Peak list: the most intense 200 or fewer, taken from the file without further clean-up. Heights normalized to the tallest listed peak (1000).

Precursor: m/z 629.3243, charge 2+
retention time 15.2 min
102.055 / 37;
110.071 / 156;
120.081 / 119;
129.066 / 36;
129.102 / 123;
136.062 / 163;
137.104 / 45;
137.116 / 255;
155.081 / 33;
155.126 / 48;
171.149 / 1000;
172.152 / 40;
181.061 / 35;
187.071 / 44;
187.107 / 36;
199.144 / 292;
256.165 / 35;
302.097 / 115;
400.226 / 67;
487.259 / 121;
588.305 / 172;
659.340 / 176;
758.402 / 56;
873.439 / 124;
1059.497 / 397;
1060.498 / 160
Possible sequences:
1. VVGEDVATSSSAK(+8.01) | very high, 99%
Mods: a heavy SILAC label on K13
Formula: C45[13C]6H88N12[15N]2O22
Error: +0.1 ppm
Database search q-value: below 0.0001
From protein: Histone-lysine N-methyltransferase 2A (KMT2A, Q03164)
Observed mass: 1256.634 Da
Order taken from the database: S10-A12
Peak identities: 155.126 -> y1 | 400.226 -> y4 | 487.259 -> y5 | 588.305 -> y6 | 659.340 -> y7 | 758.402 -> y8 | 873.439 -> y9 | 1059.497 -> y11 | 199.144 -> b2 | 256.165 -> b3 | 137.116 -> y1-H2O | 171.149 -> a2 | 187.071 -> internal GE | 302.097 -> internal GED | 102.055 -> immonium E | 172.152 -> a2 M+1 | 1060.498 -> y11 M+1

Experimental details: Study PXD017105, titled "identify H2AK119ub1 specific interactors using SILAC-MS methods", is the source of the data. Species of origin: Homo sapiens. Experimental condition: strain: HEK293T; material: nuclear extract pull-down; extract: mononucleosome pull-down, in-gel digest; bait: H2AK119ub1 mononucleosome and unmodified H2A mononucleosome mixed. Enzymatic digestion was performed using trypsin. Precursors were fragmented using HCD; instrument: Q Exactive.